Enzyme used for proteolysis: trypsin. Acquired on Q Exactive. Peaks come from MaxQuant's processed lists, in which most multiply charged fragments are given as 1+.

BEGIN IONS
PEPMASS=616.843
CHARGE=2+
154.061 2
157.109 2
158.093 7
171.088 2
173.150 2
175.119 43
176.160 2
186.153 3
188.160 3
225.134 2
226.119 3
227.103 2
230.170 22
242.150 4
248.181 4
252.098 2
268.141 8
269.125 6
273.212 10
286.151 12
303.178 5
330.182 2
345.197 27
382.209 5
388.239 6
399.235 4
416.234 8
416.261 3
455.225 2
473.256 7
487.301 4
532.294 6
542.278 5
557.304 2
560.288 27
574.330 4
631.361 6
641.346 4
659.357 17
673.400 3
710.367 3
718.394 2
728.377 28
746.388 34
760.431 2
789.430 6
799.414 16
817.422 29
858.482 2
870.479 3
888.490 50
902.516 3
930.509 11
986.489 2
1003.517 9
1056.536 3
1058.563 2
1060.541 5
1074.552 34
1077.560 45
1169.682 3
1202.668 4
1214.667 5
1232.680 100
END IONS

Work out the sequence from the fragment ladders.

The neutral mass calculated from the precursor m/z 616.843 and charge 2+ is 1231.671 Da.

Reading the y ions from the C-terminus, with water plus a proton (19.018) as the start:
y1 175.119: +156.101 = R
y2 303.178: +128.059 = Q
y3 416.261: +113.083 = L/I
y4 487.301: +71.040 = A
y5 574.330: +87.029 = S
y6 673.400: +99.070 = V
y7 760.431: +87.031 = S
y? 888.490: +128.059 = tentatively Q, or A + G, order unknown
Going from the last y ion to the whole peptide (MH+): 344.19 = D with the terminal +229.16

b-ion series, N-terminus onward, starting at 1.007 (a proton):
b1 345.197: +344.190 = D with the terminal +229.16
b2 416.234: +71.037 = A
b3 473.256: +57.022 = G
b4 560.288: +87.032 = S
b5 659.357: +99.069 = V
b6 746.388: +87.031 = S
b7 817.422: +71.034 = A
b8 930.509: +113.087 = L/I
b9 1058.563: +128.054 = Q
Difference between MH+ less water and the last b ion: 156.11 = R

With a calculated mass of 1231.672 Da, (tmt)-DAGSVSALQR is the matched peptide. Note that the steps do not separate L from I.

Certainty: near certain, 99%
Assignments:
- y1-18, 157.11
- y1-17, 158.09
- y1, 175.12
- whole tag, 230.17
- LQ internal, 242.15
- y2-17, 286.15
- y2, 303.18
- b1, 345.20
- a2, 388.24
- y3-17, 399.24
- b2, 416.23
- y3, 416.26
- b3, 473.26
- y4, 487.30
- a4, 532.29
- b4-18, 542.28
- y5-17, 557.30
- b4, 560.29
- y5, 574.33
- a5, 631.36
- b5-18, 641.35
- b5, 659.36
- y6, 673.40
- a6, 718.39
- b6-18, 728.38
- b6, 746.39
- y7, 760.43
- a7, 789.43
- b7-18, 799.41
- b7, 817.42
- y9-18, 870.48
- y9, 888.49
- a8, 902.52
- b8, 930.51
- b9, 1058.56
- precursor, 1232.68